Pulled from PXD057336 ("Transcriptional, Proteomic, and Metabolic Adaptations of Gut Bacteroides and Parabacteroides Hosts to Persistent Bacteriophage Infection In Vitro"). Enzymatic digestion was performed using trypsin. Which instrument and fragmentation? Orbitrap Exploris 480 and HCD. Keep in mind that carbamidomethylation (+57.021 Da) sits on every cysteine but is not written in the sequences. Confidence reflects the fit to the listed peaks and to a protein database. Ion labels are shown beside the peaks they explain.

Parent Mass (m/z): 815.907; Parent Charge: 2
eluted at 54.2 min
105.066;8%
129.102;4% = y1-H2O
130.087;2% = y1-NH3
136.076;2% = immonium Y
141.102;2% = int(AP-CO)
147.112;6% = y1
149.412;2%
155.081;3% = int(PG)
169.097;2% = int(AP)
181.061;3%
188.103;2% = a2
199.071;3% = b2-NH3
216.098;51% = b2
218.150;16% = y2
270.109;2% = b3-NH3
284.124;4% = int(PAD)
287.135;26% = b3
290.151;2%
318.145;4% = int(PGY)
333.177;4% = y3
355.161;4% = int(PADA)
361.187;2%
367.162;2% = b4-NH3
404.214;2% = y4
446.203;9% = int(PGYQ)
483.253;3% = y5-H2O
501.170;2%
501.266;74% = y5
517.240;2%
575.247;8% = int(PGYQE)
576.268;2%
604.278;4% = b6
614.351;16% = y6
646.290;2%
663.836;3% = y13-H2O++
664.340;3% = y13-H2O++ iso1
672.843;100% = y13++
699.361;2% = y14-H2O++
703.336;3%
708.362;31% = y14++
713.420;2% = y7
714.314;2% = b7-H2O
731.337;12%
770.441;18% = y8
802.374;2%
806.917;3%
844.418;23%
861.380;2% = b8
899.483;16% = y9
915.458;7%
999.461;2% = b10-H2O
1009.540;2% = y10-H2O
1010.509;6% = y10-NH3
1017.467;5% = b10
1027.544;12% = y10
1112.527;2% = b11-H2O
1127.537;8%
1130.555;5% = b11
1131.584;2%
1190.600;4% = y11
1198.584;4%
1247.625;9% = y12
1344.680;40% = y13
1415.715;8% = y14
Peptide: SQAPGYQEGVIPADAK 99%
PTMs: none
Formula: C71H111N19O25
Theoretical neutral mass: 1629.7999 Da
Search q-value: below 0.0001
Observed mass: 1629.799 Da
Order taken from the database: S1-Q2